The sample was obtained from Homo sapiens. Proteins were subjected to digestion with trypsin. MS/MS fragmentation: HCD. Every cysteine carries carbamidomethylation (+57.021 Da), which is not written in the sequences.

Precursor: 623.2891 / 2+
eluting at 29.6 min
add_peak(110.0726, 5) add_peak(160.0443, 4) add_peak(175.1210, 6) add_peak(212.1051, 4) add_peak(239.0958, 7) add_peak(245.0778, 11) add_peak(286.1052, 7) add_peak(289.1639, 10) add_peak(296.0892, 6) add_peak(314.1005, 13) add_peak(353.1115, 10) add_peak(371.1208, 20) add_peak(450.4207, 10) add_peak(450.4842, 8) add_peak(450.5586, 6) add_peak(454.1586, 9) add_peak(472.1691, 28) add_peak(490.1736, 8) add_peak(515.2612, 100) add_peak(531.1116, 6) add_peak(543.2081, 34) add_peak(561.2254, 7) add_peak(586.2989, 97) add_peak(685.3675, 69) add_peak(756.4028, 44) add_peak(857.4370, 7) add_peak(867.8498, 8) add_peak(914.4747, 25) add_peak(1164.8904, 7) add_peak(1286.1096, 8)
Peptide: [Acetyl]-DSSGTAVAPENR, probability 0.99
Theoretical neutral mass: 1244.5633 Da; Matched intensity: 81%; Observed mass: 1244.564 Da
Labelled peaks:
175.1210 → y1
245.0778 → b2
289.1639 → y2
314.1005 → b3-H2O
371.1208 → b4-H2O
472.1691 → b5-H2O
490.1736 → b5
515.2612 → y4
543.2081 → b6-H2O
561.2254 → b6
586.2989 → y5
685.3675 → y6
756.4028 → y7
914.4747 → y9